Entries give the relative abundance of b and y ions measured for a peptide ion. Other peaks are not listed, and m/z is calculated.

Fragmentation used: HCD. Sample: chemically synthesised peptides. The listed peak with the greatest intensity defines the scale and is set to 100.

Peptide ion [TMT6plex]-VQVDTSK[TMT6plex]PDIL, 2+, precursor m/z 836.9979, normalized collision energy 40
245.186 : 3 y2
329.239 : 100 b1
457.297 : 95 b2
556.366 : 25 b3
608.869 : 22 b7(2+)
671.393 : 77 b4
714.909 : 81 b9(2+)
771.451 : 4 b10(2+)
772.440 : 20 b5
814.524 : 11 y5
859.472 : 17 b6
901.556 : 7 y6
1002.603 : 11 y7
1117.630 : 7 y8
1216.699 : 4 y9
1344.757 : 3 y10

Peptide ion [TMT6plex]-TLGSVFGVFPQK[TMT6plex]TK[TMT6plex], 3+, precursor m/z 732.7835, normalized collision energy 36
331.218 : 27 b1
376.276 : 15 y1
417.794 : 5 y3(2+)
444.302 : 16 b2
477.323 : 19 y2
481.824 : 2 y4(2+)
501.323 : 11 b3
530.350 : 100 y5(2+)
588.355 : 27 b4
603.884 : 48 y6(2+)
653.418 : 5 y7(2+)
681.929 : 14 y8(2+)
687.424 : 44 b5
755.463 : 19 y9(2+)
804.997 : 5 y10(2+)
834.492 : 15 b6
848.514 : 6 y11(2+)
860.514 : 9 b12(2+)
877.024 : 15 y12(2+)
891.514 : 68 b7
911.037 : 4 b13(2+)
933.566 : 13 y13(2+)
990.582 : 49 b8
1059.693 : 84 y5
1137.651 : 26 b9
1206.761 : 26 y6
1305.829 : 4 y7
1362.851 : 11 y8
1509.919 : 7 y9

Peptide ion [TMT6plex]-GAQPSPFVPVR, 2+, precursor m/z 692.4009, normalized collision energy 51
175.119 : 61 y1
274.187 : 4 y2
287.192 : 55 b1
358.229 : 65 b2
371.240 : 19 y3
470.309 : 5 y4
486.287 : 100 b3
583.340 : 4 b4
617.377 : 2 y5
670.372 : 20 b5
714.430 : 4 y6
801.462 : 1 y7
898.515 : 3 y8
914.493 : 2 b7

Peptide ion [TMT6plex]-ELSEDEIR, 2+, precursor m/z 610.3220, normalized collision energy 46
175.119 : 100 y1
288.203 : 86 y2
359.213 : 56 b1
417.246 : 40 y3
472.297 : 26 b2
532.273 : 12 y4
559.329 : 24 b3
661.315 : 1 y5
688.371 : 17 b4
748.347 : 6 y6
803.398 : 78 b5
861.431 : 12 y7
932.441 : 12 b6

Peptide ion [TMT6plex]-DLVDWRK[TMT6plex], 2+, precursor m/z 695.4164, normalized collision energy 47
345.197 : 100 b1
376.276 : 25 y1
458.281 : 29 b2
532.377 : 2 y2
557.350 : 7 b3
672.377 : 21 b4
718.456 : 9 y3

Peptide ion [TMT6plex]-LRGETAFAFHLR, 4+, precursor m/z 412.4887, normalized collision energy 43
175.119 : 100 y1
213.135 : 45 y3(2+)
250.181 : 12 b2(2+)
278.692 : 5 b3(2+)
286.669 : 5 y4(2+)
288.203 : 92 y2
322.187 : 2 y5(2+)
343.213 : 45 b4(2+)
343.254 : 9 b1
393.737 : 69 b5(2+)
425.262 : 67 y3
429.256 : 65 b6(2+)
499.355 : 2 b2
502.790 : 28 b7(2+)
538.309 : 4 b8(2+)
572.330 : 23 y4
643.367 : 14 y5
685.419 : 5 b4
786.467 : 13 b5
790.436 : 3 y6
857.504 : 18 b6
1004.573 : 5 b7
1075.610 : 1 b8

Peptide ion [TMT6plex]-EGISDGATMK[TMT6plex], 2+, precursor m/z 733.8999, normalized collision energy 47
359.213 : 83 b1
376.276 : 58 y1
416.234 : 100 b2
507.316 : 20 y2
529.318 : 29 b3
608.364 : 15 y3
616.350 : 10 b4
679.401 : 4 y4
731.377 : 42 b5
736.422 : 16 y5
788.399 : 20 b6
851.449 : 2 y6
859.436 : 10 b7
938.481 : 3 y7
960.484 : 3 b8

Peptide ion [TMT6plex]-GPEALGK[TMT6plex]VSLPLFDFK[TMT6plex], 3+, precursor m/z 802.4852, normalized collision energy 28
287.192 : 10 b1
376.276 : 44 y1
498.292 : 5 y6(2+)
513.287 : 8 b3
523.344 : 100 y2
556.347 : 23 b7(2+)
584.324 : 7 b4
605.882 : 26 b8(2+)
638.371 : 25 y3
649.398 : 48 b9(2+)
697.408 : 16 b5
705.940 : 96 b10(2+)
754.430 : 6 b6
785.440 : 17 y4
811.008 : 22 b12(2+)
884.542 : 12 b13(2+)
911.566 : 7 y12(2+)
942.056 : 73 b14(2+)
947.084 : 7 y13(2+)
995.576 : 65 y6
1015.590 : 9 b15(2+)
1060.132 : 16 y15(2+)
1108.660 : 7 y7
1195.692 : 11 y8

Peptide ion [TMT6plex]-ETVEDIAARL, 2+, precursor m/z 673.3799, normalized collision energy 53
132.102 : 5 y1
272.184 : 5 y5(2+)
288.203 : 12 y2
359.213 : 83 b1
430.277 : 100 y4
460.260 : 70 b2
543.361 : 23 y5
559.329 : 34 b3
658.388 : 4 y6
688.371 : 24 b4
803.398 : 92 b5
916.482 : 3 b6
987.520 : 1 b7
1058.557 : 1 b8

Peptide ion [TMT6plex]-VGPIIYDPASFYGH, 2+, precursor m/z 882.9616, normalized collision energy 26
156.077 : 48 y1
213.098 : 45 y2
329.239 : 16 b1
376.162 : 28 y3
386.260 : 8 b2
523.230 : 11 y4
596.397 : 8 b4
610.262 : 12 y5
681.299 : 1 y6
709.481 : 13 b5
778.352 : 81 y7
872.544 : 11 b6
893.379 : 4 y8
987.571 : 100 b7
1056.442 : 4 y9
1155.661 : 8 b9
1169.526 : 2 y10
1242.693 : 8 b10
1379.663 : 2 y12
1389.762 : 10 b11
1436.684 : 5 y13
1552.825 : 13 b12
1609.846 : 16 b13

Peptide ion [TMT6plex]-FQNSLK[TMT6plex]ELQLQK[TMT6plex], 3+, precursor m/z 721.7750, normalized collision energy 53
376.276 : 72 y1
377.239 : 100 b1
504.334 : 30 y2
505.297 : 77 b2
588.861 : 7 b6(2+)
617.418 : 17 y3
619.340 : 61 b3
653.382 : 17 b7(2+)
706.372 : 70 b4
745.477 : 6 y4
819.456 : 24 b5
858.561 : 6 y5

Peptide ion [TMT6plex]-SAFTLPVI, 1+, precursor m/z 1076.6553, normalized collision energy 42
231.170 : 3 y2
317.202 : 62 b1
328.223 : 3 y3
388.239 : 100 b2
535.308 : 98 b3
636.355 : 40 b4
749.440 : 4 b5